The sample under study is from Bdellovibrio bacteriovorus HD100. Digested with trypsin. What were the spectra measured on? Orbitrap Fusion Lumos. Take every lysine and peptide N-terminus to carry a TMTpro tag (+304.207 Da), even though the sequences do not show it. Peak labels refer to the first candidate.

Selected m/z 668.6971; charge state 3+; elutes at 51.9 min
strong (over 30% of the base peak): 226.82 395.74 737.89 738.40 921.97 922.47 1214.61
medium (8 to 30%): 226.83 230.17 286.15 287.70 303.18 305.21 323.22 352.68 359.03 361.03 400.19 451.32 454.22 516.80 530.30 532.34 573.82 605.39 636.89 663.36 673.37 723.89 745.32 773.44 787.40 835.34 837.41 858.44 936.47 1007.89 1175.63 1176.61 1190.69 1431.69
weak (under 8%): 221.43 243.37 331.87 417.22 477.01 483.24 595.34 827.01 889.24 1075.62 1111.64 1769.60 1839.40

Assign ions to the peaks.
303.18 (y(2)+ +QR); 417.22 (y(3)+ +N); 530.30 (y(4)+ +L); 787.40 (y(6)+ +QE); 858.44 (y(7)+ +A); 1214.61 (y(10)+ +LEN); 287.70 (b(2)++ +IR); 395.74 (b(4)++ +TD); 516.80 (b(6)++ +LE); 573.82 (b(7)++ +N); 673.37 (b(9)++ +AQ); 737.89 (b(10)++ +E); 286.15 (y(2)-NH3+); 400.19 (y(3)-NH3+); 773.44 (b(4)-NH3+); 305.21 (tag ion); 738.40 (b(10)++ iso1)

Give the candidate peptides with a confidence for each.
1. IRTDLENAQELNQR (0.99)

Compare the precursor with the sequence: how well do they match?
We calculate m/z 668.6980, so the error is -1.3 ppm.